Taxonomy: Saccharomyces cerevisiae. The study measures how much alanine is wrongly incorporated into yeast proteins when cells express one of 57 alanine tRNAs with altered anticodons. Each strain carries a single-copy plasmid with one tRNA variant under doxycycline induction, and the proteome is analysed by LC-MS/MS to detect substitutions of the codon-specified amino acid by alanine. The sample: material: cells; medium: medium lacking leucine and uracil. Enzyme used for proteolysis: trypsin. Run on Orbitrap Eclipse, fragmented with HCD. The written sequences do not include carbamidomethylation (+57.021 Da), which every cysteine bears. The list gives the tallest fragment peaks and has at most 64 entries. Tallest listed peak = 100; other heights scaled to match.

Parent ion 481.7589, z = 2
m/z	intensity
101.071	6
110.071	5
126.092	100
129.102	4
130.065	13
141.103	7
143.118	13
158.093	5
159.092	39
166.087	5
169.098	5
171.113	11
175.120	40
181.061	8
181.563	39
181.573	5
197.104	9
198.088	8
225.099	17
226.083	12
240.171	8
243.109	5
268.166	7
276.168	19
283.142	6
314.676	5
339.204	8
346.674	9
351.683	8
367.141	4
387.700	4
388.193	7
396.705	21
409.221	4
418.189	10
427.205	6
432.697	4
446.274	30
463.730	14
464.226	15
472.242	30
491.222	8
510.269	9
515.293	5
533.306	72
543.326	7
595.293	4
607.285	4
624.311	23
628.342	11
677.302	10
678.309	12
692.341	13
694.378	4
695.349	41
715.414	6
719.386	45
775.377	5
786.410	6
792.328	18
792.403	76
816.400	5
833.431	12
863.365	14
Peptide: K(ac)PANTSFR (high) / (ac)-KPANTSFR (very low)
PTMs: acetylation on K1 | Mass error: +5.3 ppm | Bonds covered: 6 of 7 | From protein: Phospholipid-transporting ATPase accessory subunit CRF1 (YNR048W, P53740) | Position in protein: 24-31 | Organism: Saccharomyces cerevisiae | Precursor neutral mass: 961.503 Da | Stretches of unproven order: S6-F7
Fragment matches for the first candidate: 126.092 = imm K(ac)-NH3 | 143.118 = a1 | 158.093 = y1-NH3 | 175.120 = y1 | 240.171 = a2 | 268.166 = b2 | 283.142 = PAN internal | 339.204 = b3 | 387.700 = y7-H2O++ | 388.193 = y7-NH3++ | 396.705 = y7++ | 409.221 = y3 | 510.269 = y4 | 607.285 = y5-NH3 | 624.311 = y5 | 695.349 = y6 | 775.377 = y7-NH3 | 792.403 = y7